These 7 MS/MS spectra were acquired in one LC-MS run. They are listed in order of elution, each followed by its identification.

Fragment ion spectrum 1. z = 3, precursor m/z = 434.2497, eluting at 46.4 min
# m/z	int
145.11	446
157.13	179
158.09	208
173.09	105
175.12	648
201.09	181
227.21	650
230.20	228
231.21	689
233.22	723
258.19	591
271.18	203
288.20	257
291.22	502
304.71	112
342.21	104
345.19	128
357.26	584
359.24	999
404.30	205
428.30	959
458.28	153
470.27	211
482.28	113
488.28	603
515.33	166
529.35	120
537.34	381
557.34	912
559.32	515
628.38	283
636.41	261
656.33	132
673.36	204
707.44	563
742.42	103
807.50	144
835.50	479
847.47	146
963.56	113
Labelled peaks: 175.12 y1+, 288.20 y2+, 359.24 y3+, 488.28 y4+, 559.32 y5+, 673.36 y6+, 258.19 b1+, 357.26 b2+, 428.30 b3+, 557.34 b4+, 628.38 b5+, 742.42 b6+, 158.09 y1-NH3+, 271.18 y2-NH3+, 342.21 y3-NH3+, 470.27 y4-H2O+, 656.33 y6-NH3+, 230.20 a1+, 529.35 a4+, 173.09 AE-CO internal, 201.09 AE internal, 145.11 cleaved tag
Candidate peptides: {"(itraq4)-LVAEANAEAIR": "99%"}
Formula: C53[13C]3H97N16[15N]O18
Matched intensity: 60%
Observed mass: 1299.727 Da
Likely interfering peptide: (itraq4)-RVHVAQAGLEQLK(itraq4), charge 4, m/z 435.01; its peaks: 291.22 y1+, 404.30 y2+, 537.34 b3+, 636.41 b4+, 707.44 b5+, 835.50 b6+, 963.56 b8+

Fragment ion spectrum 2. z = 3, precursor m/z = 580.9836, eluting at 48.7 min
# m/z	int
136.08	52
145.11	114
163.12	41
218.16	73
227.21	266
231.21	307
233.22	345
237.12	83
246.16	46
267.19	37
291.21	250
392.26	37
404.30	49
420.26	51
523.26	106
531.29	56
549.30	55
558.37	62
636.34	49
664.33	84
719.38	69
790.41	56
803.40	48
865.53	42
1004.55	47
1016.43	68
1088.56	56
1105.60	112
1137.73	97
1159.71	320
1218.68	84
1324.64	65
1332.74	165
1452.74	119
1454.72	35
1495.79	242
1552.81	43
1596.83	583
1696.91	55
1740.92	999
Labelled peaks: 291.21 y1+, 420.26 y2+, 549.30 y3+, 664.33 y4+, 1004.55 y7+, 1105.60 y8+, 1218.68 y9+, 1495.79 y11+, 246.16 b1+, 523.26 b3+, 636.34 b4+, 531.29 y3-H2O+, 803.40 y5-NH3+, 1088.56 y8-NH3+, 719.38 b5-H2O+, 218.16 a1+, 136.08 imm. Y, 145.11 cleaved tag
Candidate peptides: {"(itraq4)-TYNLTALRDEEK(itraq4)": "99%"}
Formula: C70[13C]6H125N19[15N]2O25
Matched intensity: 29%
Observed mass: 1739.929 Da

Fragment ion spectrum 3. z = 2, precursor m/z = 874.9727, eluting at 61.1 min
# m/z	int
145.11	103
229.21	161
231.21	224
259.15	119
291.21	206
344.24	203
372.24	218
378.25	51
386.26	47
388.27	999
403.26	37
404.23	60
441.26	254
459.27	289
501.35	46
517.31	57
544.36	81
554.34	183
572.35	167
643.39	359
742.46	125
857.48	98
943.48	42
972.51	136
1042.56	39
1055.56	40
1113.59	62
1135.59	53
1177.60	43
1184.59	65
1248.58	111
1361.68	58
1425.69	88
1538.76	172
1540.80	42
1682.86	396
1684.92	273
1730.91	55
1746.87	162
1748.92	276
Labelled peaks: 291.21 y1+, 388.27 y2+, 501.35 y3+, 1177.60 y9+, 259.15 b2+, 372.24 b3+, 459.27 b4+, 572.35 b5+, 643.39 b6+, 742.46 b7+, 857.48 b8+, 972.51 b9+, 1248.58 b11+, 1361.68 b12+, 943.48 y7-CH4SO+, 1042.56 y8-CH4SO+, 1113.59 y9-CH4SO+, 441.26 b4-H2O+, 554.34 b5-H2O+, 1055.56 b10-CH4SO+, 1184.59 b11-CH4SO+, 344.24 a3+, 544.36 a5+, 145.11 cleaved tag
Candidate peptides: {"(itraq4)-GGISIAVDDM(ox)EIPK(itraq4)": "99%"}
Formula: C70[13C]6H129N17[15N]2O25S
Matched intensity: 65%
Observed mass: 1747.931 Da

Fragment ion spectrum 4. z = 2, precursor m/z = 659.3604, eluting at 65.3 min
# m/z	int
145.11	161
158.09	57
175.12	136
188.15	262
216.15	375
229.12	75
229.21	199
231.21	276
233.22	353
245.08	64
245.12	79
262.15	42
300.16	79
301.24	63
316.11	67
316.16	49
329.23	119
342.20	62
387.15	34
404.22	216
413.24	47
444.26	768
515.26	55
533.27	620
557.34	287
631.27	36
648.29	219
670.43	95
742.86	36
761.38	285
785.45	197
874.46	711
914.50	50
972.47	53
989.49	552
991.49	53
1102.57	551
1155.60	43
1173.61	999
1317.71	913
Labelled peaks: 175.12 y1+, 262.15 y2+, 404.22 y4+, 533.27 y5+, 648.29 y6+, 761.38 y7+, 874.46 y8+, 989.49 y9+, 1102.57 y10+, 216.15 b1+, 329.23 b2+, 444.26 b3+, 557.34 b4+, 670.43 b5+, 785.45 b6+, 914.50 b7+, 158.09 y1-NH3+, 245.12 y2-NH3+, 316.16 y3-NH3+, 515.26 y5-H2O+, 631.27 y6-NH3+, 972.47 y9-NH3+, 188.15 a1+, 301.24 a2+, 1317.71 precursor+, 229.12 ID internal, 245.08 DE internal, 316.11 DEA internal, 342.20 IDL internal, 387.15 DEAA internal, 145.11 cleaved tag
Candidate peptides: {"(itraq4)-AIDLIDEAASR": "99%"}
Formula: C53[13C]3H96N15[15N]O20
Matched intensity: 78%
Observed mass: 1316.706 Da

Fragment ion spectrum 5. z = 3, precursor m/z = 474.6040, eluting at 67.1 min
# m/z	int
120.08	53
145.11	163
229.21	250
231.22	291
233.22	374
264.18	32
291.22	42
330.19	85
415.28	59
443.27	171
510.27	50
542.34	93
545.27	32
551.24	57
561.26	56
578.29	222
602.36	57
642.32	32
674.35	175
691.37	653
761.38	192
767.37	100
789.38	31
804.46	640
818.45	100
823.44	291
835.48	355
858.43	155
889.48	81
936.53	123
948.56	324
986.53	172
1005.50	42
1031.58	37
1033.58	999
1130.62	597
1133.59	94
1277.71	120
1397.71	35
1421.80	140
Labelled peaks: 510.27 y4+, 767.37 y7+, 330.19 b2+, 443.27 b3+, 542.34 b4+, 415.28 a3+, 120.08 imm. F, 145.11 cleaved tag
Candidate peptides: {"(itraq4)-NALVIGAETFSR": "90%"}
Formula: C60[13C]3H104N17[15N]O19
Matched intensity: 10%
Observed mass: 1420.790 Da

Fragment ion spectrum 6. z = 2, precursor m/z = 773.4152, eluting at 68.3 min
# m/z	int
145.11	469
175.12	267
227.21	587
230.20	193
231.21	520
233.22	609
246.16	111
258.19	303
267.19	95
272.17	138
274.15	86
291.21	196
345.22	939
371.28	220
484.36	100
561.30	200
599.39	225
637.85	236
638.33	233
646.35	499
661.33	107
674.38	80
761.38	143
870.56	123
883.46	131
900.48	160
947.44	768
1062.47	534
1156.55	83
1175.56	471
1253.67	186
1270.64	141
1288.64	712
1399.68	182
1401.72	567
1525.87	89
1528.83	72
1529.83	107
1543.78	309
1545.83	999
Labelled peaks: 175.12 y1+, 345.22 y3+, 646.35 y6+, 761.38 y7+, 947.44 y9+, 1062.47 y10+, 1175.56 y11+, 1288.64 y12+, 258.19 b1+, 371.28 b2+, 484.36 b3+, 599.39 b4+, 900.48 b7+, 230.20 a1+, 1545.83 precursor+, 145.11 cleaved tag
Candidate peptides: {"(itraq4)-ILLDGEDVSDGIR": "99%"}
Formula: C63[13C]3H112N17[15N]O24
Matched intensity: 57%
Observed mass: 1544.816 Da

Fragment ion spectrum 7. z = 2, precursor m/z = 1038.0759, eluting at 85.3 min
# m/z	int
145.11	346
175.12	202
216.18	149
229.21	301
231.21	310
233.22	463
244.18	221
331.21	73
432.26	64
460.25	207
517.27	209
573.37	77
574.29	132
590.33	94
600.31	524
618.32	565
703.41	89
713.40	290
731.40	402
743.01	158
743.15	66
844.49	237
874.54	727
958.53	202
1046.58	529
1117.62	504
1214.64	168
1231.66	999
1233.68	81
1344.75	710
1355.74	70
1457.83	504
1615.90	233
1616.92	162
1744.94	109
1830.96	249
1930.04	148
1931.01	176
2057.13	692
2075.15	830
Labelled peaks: 175.12 y1+, 573.37 y5+, 874.54 y8+, 1046.58 y10+, 1117.62 y11+, 1231.66 y12+, 1344.75 y13+, 1457.83 y14+, 1744.94 y17+, 244.18 b1+, 331.21 b2+, 460.25 b3+, 517.27 b4+, 618.32 b5+, 731.40 b6+, 844.49 b7+, 958.53 b8+, 1214.64 y12-NH3+, 600.31 b5-H2O+, 713.40 b6-H2O+, 216.18 a1+, 432.26 a3+, 590.33 a5+, 703.41 a6+, 2075.15 precursor+, 145.11 cleaved tag
Candidate peptides: {"(itraq4)-VSEGTLLNAGDTTVLATIR": "99%"}
Formula: C86[13C]3H155N24[15N]O31
Matched intensity: 74%
Observed mass: 2074.137 Da

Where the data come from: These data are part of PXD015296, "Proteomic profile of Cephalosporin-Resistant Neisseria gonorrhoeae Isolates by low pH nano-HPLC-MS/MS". Organism(s): Neisseria gonorrhoeae. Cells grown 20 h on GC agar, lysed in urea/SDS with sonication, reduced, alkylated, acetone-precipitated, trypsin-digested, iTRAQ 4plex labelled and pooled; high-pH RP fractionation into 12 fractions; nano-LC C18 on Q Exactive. Sample details: material: cells; medium: GC agar; time: 20 h growth; extract: whole-cell lysate, tryptic peptides; itraq channels: reference strain ATCC 49226 (114) and three cephalosporin-resistant clinical isolates (115, 116, 117). The digest was prepared with trypsin. Run on Q Exactive.